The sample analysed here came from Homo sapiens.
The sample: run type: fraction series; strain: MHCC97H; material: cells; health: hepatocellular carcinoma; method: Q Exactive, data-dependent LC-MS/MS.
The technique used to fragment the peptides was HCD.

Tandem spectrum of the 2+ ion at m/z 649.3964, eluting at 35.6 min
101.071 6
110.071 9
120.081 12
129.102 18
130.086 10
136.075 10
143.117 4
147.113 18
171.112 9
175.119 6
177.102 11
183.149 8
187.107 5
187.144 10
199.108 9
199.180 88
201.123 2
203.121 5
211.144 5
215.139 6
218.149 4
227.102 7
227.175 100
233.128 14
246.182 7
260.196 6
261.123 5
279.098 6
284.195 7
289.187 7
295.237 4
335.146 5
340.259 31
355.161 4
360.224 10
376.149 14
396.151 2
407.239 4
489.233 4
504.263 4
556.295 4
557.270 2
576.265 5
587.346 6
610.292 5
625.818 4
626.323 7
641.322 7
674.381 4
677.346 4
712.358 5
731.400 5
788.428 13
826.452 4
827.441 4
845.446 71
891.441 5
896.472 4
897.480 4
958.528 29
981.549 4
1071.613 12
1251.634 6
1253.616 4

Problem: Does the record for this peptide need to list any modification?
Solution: None to report.

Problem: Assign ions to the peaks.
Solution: 147.113 = y1; 218.149 = y2; 289.187 = y3; 360.224 = y4; 587.346 = y7; 674.381 = y8; 731.400 = y9; 788.428 = y10; 845.446 = y11; 958.528 = y12; 1071.613 = y13; 227.175 = b2; 340.259 = b3; 129.102 = y1-H2O; 130.086 = y1-NH3; 201.123 = y2-NH3; 827.441 = y11-H2O; 199.180 = a2; 143.117 = internal-IG-CO; 171.112 = internal-IG; 284.195 = internal-IIG

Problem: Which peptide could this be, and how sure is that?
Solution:
1. LIIIGGGSGGLAAAK | 99%

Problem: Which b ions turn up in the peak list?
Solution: b2 and b3.